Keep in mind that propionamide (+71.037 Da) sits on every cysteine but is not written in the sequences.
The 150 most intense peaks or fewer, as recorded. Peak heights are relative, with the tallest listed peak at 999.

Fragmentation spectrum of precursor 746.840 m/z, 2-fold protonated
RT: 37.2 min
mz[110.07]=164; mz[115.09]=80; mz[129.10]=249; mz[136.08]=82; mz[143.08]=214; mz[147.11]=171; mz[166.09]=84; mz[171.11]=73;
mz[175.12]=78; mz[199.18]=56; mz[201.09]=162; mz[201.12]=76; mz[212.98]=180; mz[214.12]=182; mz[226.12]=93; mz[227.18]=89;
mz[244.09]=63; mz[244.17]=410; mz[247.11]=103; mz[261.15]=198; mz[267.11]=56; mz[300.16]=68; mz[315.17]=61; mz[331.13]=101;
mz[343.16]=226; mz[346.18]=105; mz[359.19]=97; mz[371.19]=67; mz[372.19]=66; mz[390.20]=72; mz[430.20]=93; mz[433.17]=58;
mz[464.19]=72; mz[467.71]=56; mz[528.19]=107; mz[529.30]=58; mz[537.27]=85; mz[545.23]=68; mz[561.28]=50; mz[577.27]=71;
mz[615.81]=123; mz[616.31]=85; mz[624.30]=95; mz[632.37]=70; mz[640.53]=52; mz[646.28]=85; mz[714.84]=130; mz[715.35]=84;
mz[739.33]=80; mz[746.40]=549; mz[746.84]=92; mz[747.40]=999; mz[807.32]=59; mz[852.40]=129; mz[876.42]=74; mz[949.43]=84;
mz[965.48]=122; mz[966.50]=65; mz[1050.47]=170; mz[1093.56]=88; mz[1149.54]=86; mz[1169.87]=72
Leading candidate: DM(+15.99)HQILDAYENK
Confidence: 99%
PTMs: oxidation on M2
Formula: C63H97N17O23S
Monoisotopic mass: 1491.6664 Da
Fragment assignments: y1 at 147.11, y2 at 261.15, y3 at 390.20, y5 at 624.30, y6 at 739.33, y7 at 852.40, y8 at 965.48, y9 at 1093.56, y10^2+ at 615.81, b4 at 528.19, y1-H2O at 129.10, b5-CH4SO at 577.27, b8-CH4SO at 876.42, precursor-CH4SO^2+ at 714.84, precursor^2+ at 746.84, int LDA at 300.16, immonium H at 110.07, immonium Y at 136.08, y10^2+ M+1 at 616.31

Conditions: Source organism: Bos taurus. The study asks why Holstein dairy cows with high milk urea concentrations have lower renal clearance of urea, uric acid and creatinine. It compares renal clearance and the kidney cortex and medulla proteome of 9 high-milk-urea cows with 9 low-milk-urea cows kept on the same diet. Conditions of this sample: strain: German Holstein; material: kidney cortex and medulla; medium: total mixed ration, 15% crude protein. Proteins were digested with trypsin. The instrument used was Q Exactive HF.